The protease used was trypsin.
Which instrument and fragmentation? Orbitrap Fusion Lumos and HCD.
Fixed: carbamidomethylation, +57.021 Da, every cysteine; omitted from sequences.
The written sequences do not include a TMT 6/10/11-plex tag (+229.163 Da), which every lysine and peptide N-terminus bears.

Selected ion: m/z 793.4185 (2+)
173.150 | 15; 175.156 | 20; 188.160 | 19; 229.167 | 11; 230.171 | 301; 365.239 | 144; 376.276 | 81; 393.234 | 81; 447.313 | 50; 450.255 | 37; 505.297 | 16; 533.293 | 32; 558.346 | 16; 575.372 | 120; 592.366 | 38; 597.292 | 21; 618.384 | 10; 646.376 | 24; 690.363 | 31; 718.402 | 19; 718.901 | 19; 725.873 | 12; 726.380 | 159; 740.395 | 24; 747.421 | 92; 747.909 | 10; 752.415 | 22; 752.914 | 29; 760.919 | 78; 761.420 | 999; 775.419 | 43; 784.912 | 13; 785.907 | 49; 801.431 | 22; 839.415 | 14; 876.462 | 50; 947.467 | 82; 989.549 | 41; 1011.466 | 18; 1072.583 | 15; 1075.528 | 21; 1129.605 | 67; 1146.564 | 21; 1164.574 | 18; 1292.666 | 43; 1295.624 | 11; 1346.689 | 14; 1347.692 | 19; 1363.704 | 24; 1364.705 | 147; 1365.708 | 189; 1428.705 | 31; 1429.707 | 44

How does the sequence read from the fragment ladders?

The 2+ precursor ion, m/z 793.4185, has neutral mass 1584.822 Da.

y series, read from the C-terminus, beginning at water plus a proton (19.018):
y1 376.276: +357.258 = K(+229.16)
y2 447.313: +71.037 = A
y3 575.372: +128.059 = Q
y5 747.421: +172.049 = a gap consistent with D + G
y6 876.462: +129.041 = E
y7 989.549: +113.087 = L/I
The whole peptide (MH+) lies 596.28 above the last y ion, matching a gap, not read here

b series, read from the N-terminus, starting from a proton (1.007):
b1 393.234: +392.227 = Y with the terminal +229.16
b2 450.255: +57.021 = G
b3 597.292: +147.037 = M(+15.99)
b5 839.415: +242.123 = a gap consistent with E + L/I
b7 1011.466: +172.051 = a gap consistent with D + G
Interval from the last b ion to the full peptide (MH+ less H2O): 556.35 = a gap, not read here

The steps fix YGM[+15.9949]LE(172.051 Da)QAK, where a mass stands for residues that they leave open. Mass does not tell L from I, so L stands for either.

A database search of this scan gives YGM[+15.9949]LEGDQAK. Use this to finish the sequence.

172.051 = GD (calculated 172.048)
Peptide mass: 1584.822 Da (calculated).

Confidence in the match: 99%
Peak annotations:
prec-CH4SO^2	761.420
tag ion	230.171
a1	365.239
y3	575.372
y5	747.421
b7-CH4SO	947.467
b1	393.234
y1	376.276
y9-CH4SO	1129.605
y2	447.313
y6	876.462
b5-CH4SO	775.419
y7	989.549
b2	450.255
b3-CH4SO	533.293
b4-CH4SO	646.376
b3	597.292
b9-CH4SO	1146.564
b8-CH4SO	1075.528
b7	1011.466
y3-NH3	558.346
y8-CH4SO	1072.583
b5	839.415
prec-NH3^2	784.912